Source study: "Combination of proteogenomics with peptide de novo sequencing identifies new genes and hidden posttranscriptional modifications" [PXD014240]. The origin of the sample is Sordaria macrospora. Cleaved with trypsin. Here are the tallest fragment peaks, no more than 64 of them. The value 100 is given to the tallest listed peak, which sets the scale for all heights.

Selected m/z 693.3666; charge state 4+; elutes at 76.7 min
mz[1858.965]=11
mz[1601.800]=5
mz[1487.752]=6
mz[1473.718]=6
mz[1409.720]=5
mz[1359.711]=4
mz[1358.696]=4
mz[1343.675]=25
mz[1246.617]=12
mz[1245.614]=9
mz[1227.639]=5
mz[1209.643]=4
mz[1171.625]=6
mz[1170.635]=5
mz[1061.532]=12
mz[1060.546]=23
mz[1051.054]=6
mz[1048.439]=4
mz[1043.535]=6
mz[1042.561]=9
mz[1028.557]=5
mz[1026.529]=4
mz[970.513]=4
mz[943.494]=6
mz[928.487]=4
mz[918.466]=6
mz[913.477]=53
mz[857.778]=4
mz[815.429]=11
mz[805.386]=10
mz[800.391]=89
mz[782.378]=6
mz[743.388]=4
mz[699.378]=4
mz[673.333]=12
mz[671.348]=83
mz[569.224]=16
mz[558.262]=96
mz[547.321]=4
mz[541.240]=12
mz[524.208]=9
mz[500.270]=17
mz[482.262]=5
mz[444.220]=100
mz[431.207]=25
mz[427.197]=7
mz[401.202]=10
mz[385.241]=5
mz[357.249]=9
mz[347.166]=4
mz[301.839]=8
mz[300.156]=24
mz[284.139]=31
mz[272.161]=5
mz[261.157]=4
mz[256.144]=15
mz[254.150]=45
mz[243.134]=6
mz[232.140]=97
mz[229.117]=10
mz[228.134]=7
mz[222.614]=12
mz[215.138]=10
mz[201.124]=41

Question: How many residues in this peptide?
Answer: The peptide is 24 residues long.

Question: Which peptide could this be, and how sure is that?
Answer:
1) VTAIDISKDVQKEPWFLEINPN[+0.9840]GR - secure, 99%

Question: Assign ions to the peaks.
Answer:
mz,ion
201.12,b2
215.14,internal LE-CO
222.61,y4²⁺
228.13,internal VQ
229.12,internal ID
232.14,y2
243.13,internal LE
254.15,b3-H2O
256.14,internal PW-CO
261.16,internal FL
272.16,b3
284.14,internal PW
300.16,internal AID
347.17,y3
357.25,a4
385.24,b4
401.20,internal TAID
427.20,y4-NH3
431.21,internal PWF
444.22,y4
482.26,b5-H2O
500.27,b5
541.24,y5-NH3
558.26,y5
671.35,y6
673.33,internal PWFLE
782.38,y7-H2O
800.39,y7
913.48,y8
1060.55,y9
1170.64,b11
1246.62,y10
1343.68,y11

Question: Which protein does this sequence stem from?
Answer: Glutathione S-transferase (SMACR_04477, A0A8S9A1Q6), residues 34 to 57.